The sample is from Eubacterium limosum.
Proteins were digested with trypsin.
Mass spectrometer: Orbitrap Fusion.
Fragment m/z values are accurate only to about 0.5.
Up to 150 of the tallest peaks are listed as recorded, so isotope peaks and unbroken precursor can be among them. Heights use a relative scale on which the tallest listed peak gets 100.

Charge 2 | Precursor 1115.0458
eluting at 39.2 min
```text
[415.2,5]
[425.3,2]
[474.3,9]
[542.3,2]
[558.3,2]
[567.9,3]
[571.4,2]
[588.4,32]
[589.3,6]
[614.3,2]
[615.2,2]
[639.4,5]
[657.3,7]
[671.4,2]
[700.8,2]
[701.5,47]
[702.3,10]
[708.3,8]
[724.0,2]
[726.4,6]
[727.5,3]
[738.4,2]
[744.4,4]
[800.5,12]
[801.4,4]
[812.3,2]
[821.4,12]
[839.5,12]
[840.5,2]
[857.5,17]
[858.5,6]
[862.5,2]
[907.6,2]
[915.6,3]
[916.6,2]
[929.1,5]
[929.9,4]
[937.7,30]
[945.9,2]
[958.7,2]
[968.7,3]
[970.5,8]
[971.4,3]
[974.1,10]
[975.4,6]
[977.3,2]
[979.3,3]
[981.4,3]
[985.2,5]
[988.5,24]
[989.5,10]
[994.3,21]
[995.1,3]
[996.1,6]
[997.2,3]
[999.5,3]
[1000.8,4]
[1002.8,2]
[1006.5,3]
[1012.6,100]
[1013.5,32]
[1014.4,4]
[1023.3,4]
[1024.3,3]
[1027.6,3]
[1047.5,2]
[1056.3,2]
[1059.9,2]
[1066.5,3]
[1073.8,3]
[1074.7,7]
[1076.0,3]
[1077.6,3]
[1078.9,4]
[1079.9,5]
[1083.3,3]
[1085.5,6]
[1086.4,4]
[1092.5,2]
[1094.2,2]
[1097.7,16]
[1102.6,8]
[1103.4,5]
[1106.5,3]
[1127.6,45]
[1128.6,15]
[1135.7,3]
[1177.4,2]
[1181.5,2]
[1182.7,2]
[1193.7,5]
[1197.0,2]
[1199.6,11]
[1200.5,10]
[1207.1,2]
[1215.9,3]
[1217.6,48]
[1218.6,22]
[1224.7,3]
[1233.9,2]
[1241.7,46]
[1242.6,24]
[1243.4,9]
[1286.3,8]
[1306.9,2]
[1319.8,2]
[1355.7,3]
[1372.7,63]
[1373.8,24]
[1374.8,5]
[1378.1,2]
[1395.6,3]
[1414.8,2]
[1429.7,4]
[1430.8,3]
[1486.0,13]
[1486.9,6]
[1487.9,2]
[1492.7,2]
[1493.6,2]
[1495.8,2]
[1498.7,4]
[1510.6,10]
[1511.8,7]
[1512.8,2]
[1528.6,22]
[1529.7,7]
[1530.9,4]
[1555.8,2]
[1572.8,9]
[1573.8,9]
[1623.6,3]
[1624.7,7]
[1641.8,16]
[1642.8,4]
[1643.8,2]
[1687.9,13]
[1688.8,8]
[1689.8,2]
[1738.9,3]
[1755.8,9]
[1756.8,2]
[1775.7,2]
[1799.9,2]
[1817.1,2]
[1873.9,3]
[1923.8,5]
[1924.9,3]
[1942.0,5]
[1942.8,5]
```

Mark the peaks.
474.3	y3 +WIR
588.4	y4 +N
701.5	y5 +L
800.5	y6 +V
915.6	y7 +D
1012.6	y8 +P
1127.6	y9 +D
1241.7	y10 +N
1372.7	y11 +M
1486.0	y12 +L
1572.8	y13 +S
1687.9	y14 +D
1873.9	y16 +GE
937.7	y16(2+)
994.3	y17(2+) +L
542.3	b5
657.3	b6 +D
744.4	b7 +S
857.5	b8 +L
988.5	b9 +M
1102.6	b10 +N
1217.6	b11 +D
1429.7	b13 +PD
1528.6	b14 +V
1641.8	b15 +L
1755.8	b16 +N
1942.0	b17 +W
571.4	y4-NH3
1224.7	y10-NH3
1355.7	y11-NH3
1555.8	y13-NH3
1799.9	y15-NH3
639.4	b6-H2O
726.4	b7-H2O
839.5	b8-H2O
970.5	b9-H2O
1085.5	b10-NH3
1199.6	b11-H2O
1510.6	b14-H2O
1738.9	b16-NH3
1923.8	b17-H2O
589.3	y4 13C
702.3	y5 13C
727.5	b7-H2O 13C
801.4	y6 13C
858.5	b8 13C
971.4	b9-H2O 13C
989.5	b9 13C
1013.5	y8 13C
1086.4	b10-NH3 13C
1103.4	b10 13C
1128.6	y9 13C
1218.6	b11 13C
1242.6	y10 13C
1373.8	y11 13C
1430.8	b13 13C
1486.9	y12 13C
1529.7	b14 13C
1573.8	y13 13C
1642.8	b15 13C
1688.8	y14 13C
1756.8	b16 13C
1942.8	b17 13C

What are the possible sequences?
* EILGEDSLMNDPDVLNWIR (99%)

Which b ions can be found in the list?
b5, b6, b7, b8, b9, b10, b11, b13, b14, b15, b16 and b17.

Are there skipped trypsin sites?
It has none.

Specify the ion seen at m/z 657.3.
At m/z 657.3 the ion is b6, which denotes the first 6 residues (EILGED), charge 1+.

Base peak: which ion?
m/z 1012.6 = y8; the last 8 residues (PDVLNWIR), charge 1+.